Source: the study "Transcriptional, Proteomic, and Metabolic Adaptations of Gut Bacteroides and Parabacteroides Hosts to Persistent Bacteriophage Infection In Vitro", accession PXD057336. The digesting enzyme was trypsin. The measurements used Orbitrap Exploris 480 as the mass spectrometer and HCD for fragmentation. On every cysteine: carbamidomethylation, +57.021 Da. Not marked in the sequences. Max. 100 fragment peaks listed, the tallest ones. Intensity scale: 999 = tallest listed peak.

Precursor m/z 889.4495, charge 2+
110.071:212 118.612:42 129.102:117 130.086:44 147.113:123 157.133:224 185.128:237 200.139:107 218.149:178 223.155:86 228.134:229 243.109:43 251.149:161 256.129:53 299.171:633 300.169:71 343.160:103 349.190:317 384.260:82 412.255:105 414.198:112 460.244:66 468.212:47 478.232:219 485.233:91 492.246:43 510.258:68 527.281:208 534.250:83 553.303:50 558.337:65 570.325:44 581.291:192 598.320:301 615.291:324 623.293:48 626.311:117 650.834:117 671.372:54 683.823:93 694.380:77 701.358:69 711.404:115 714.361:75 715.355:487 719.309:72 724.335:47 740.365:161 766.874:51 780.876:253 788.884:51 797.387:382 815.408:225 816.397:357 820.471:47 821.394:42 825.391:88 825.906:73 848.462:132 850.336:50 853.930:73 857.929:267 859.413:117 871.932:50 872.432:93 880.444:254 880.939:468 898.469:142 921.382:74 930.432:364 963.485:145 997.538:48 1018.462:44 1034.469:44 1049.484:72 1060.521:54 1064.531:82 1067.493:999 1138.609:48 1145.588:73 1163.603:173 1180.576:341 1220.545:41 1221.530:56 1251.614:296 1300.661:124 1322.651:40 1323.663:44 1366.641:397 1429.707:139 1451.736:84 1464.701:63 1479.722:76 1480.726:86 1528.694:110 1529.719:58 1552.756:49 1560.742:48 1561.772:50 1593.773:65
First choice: ALNLDAIHDTVHEMAK
Assignment confidence: confident, 99%
Modified residues: none
Theoretical neutral mass: 1776.8829 Da
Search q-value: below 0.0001
Organism: Bacteroides intestinalis
Measured neutral mass: 1776.884 Da
Fragment assignments: 1067.49 y9, 299.17 b3, 715.36 b13(2+), 880.94 precursor-17(2+), 1366.64 y12, 797.39 y14(2+), 930.43 y8, 816.40 b15(2+), 1180.58 y10, 615.29 y5, 349.19 y3, 598.32 b6, 1251.61 y11, 880.44 precursor-18(2+), 780.88 b14(2+), 185.13 b2, 228.13 int LN, 815.41 y7, 157.13 a2, 478.23 y4, 110.07 imm. H, 527.28 b5, 581.29 b6-17, 218.15 y2, 1163.60 b11, 740.37 y13(2+), 963.49 b9, 1429.71 b13, 848.46 b8, 1300.66 b12, 147.11 y1, 129.10 y1-18, 650.83 b12(2+), 626.31 y11(2+), 711.40 b7, 414.20 int NLDA, 200.14 y2-18, 412.26 b4, 343.16 int NLD, 683.82 y12(2+), 1480.73 y13+i, 534.25 y9(2+), 1064.53 b10, 384.26 a4, 694.38 b7-17, 1479.72 y13, 714.36 y6, 853.93 y15(2+), 1145.59 b11-18, 1049.48 y9-18, 510.26 b5-17, 1593.77 y14, 1560.74 b14, 820.47 a8, 570.33 a6, 130.09 y1-17
Another precursor seems to contribute: HLGPDM(ox)DVPAGDIGVGGR (2+), giving 251.15 b2, 558.34 y6, 898.47 y10, 997.54 y11, 1528.69 y16